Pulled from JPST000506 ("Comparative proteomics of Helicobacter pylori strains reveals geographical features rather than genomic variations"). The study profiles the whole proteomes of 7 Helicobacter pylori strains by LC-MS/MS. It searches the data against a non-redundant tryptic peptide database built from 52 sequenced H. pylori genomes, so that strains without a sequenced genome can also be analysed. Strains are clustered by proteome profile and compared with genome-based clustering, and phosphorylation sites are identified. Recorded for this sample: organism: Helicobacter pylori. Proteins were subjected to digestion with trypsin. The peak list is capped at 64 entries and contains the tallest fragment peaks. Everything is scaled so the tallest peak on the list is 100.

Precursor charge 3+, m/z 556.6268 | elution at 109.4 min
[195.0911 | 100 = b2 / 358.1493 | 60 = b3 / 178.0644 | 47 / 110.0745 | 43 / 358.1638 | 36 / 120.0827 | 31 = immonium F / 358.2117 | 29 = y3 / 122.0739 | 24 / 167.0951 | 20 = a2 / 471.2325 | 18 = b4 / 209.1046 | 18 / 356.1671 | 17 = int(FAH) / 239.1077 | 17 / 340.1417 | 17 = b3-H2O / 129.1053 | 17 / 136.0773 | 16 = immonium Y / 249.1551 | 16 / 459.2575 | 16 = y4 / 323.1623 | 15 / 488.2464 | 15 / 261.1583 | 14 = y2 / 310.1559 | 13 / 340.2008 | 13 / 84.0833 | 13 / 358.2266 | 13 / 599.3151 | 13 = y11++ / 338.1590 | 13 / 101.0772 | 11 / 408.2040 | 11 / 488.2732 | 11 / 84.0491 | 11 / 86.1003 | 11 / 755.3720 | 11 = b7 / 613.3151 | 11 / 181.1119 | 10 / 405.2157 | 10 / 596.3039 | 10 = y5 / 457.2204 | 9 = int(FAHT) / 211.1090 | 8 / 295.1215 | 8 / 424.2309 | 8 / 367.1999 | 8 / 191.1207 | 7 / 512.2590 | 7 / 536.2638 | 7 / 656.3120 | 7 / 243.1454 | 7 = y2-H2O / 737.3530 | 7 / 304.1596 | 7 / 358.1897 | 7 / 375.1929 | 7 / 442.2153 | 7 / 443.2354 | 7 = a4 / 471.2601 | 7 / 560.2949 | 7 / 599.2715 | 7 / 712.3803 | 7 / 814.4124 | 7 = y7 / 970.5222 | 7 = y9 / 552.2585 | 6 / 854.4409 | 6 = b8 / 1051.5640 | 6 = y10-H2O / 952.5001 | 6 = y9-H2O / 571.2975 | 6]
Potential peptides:
1. GHYLQVGVFAHTPNK, probability 99%
Mods: none
Matched intensity: 44%
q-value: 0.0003
Neutral mass: 1666.859 Da